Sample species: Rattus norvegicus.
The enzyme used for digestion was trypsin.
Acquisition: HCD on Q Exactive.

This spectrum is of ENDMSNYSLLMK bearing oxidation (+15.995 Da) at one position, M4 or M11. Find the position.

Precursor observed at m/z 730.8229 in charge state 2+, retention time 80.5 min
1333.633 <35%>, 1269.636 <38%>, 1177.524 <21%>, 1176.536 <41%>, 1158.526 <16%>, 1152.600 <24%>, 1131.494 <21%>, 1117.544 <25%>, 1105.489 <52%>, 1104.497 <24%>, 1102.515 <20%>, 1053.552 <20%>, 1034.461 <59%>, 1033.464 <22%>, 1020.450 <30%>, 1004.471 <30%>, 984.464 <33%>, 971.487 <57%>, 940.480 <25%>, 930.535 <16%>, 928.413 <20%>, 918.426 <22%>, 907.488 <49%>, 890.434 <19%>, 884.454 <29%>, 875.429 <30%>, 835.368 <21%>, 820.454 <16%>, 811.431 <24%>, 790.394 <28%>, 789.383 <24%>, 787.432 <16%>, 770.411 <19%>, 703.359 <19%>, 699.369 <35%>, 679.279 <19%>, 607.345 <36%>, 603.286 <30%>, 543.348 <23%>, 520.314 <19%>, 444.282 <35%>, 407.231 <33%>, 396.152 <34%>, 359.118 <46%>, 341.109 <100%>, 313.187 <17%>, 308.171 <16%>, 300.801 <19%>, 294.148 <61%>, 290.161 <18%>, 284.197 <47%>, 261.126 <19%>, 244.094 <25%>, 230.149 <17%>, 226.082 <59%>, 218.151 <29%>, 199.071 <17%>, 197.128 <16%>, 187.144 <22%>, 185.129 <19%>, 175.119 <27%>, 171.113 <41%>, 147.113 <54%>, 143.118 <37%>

M11 is the modified position, so the peptide reads ENDMSNYSLLM(ox)K. When tested against y2 at 294.148, y5 at 607.345 and y8 at 971.487, the placement at M11 holds and the placement at M4 does not.

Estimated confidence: almost certain
Fragment annotation:
147.11: y1
226.08: b2-H2O
230.15: y2-CH4SO
244.09: b2
294.15: y2
341.11: b3-H2O
359.12: b3
407.23: y3
520.31: y4
543.35: y5-CH4SO
607.35: y5
770.41: y6
820.45: y7-CH4SO
884.45: y7
907.49: y8-CH4SO
971.49: y8
1102.52: y9
Probable second peptide in the scan: KSEIEYYAM(ox)LAK (2+, m/z 731.37): y2 218.15, y7 875.43, b8 984.46, y8 1004.47, b9 1131.49, y11 1333.63